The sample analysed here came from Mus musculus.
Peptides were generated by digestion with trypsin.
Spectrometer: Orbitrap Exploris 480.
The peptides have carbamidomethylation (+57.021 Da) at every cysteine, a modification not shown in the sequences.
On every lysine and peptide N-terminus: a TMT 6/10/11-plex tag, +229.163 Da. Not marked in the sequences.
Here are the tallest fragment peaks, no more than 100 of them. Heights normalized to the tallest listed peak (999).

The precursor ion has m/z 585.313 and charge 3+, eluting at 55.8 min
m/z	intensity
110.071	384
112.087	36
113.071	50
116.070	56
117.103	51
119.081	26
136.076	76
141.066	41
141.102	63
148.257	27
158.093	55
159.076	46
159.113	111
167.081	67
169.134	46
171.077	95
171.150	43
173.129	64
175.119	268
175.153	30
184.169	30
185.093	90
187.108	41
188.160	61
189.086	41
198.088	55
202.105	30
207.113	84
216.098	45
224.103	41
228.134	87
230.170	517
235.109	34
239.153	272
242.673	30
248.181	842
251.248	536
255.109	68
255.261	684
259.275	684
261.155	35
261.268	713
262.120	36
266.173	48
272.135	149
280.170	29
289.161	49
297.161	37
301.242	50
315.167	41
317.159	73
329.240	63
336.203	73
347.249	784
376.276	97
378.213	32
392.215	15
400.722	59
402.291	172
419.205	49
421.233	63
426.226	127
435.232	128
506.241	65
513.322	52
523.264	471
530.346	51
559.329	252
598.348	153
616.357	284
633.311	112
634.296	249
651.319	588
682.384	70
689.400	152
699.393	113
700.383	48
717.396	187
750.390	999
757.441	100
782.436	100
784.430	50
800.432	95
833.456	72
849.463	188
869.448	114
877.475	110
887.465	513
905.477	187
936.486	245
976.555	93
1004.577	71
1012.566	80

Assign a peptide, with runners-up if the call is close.
VTQ[+0.9840]GTTSVVQSFNR
Est. probability: 98%

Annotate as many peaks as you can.
112.087 = imm R-NH3, 158.093 = y1-NH3, 175.119 = y1, 230.170 = tag ion, 272.135 = y2-NH3, 289.161 = y2, 301.242 = a1, 315.167 = internal VQS, 317.159 = y5-H2O²⁺, 329.240 = b1, 402.291 = a2, 419.205 = y3-NH3, 506.241 = y4-NH3, 523.264 = y4, 559.329 = b3, 598.348 = b4-H2O, 616.357 = b4, 633.311 = y5-H2O, 634.296 = y5-NH3, 651.319 = y5, 689.400 = a5, 699.393 = b5-H2O, 700.383 = b5-NH3, 717.396 = b5, 750.390 = y6, 800.432 = b6-H2O, 849.463 = y7, 887.465 = b7-H2O, 905.477 = b7, 936.486 = y8

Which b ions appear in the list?
b1, b3, b4, b5 and b7.